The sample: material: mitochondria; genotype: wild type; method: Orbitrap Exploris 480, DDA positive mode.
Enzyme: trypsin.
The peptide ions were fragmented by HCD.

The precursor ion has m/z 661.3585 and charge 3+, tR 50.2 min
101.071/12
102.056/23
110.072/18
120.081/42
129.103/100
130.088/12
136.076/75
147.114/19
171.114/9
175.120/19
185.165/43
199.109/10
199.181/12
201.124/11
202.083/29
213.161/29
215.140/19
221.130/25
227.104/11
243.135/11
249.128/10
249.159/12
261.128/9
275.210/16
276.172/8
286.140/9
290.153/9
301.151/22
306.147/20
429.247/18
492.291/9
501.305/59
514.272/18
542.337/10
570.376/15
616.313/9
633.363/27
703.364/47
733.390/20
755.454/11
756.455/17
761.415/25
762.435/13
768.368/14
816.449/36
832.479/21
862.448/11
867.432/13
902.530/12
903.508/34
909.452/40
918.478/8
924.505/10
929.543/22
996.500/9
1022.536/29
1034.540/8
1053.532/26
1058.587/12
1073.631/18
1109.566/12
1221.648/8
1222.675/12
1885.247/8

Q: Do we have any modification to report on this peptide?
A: Nope.

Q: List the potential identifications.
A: FKEITAAYEILSDPEKK, probability 99%

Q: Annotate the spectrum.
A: 147.114 y1, 275.210 y2, 501.305 y4, 703.364 y6, 816.449 y7, 929.543 y8, 1058.587 y9, 1221.648 y10, 276.172 b2, 761.415 b7, 924.505 b8, 1053.532 b9, 918.478 b16++, 129.103 y1-H2O, 130.088 y1-NH3, 306.147 AAY internal, 102.056 immonium E, 120.081 immonium F, 136.076 immonium Y

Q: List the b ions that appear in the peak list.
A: b2, b7, b8, b9 and b16.

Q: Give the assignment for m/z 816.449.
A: The signal at m/z 816.449 is annotated y7: the last 7 residues (LSDPEKK), charge 1+.

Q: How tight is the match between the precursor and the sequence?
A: Using the theoretical m/z of 661.3542, one obtains an error of +6.5 ppm.

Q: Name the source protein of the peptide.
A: DnaJ protein homolog XDJ1 (XDJ1, P39102), residues 54 to 70.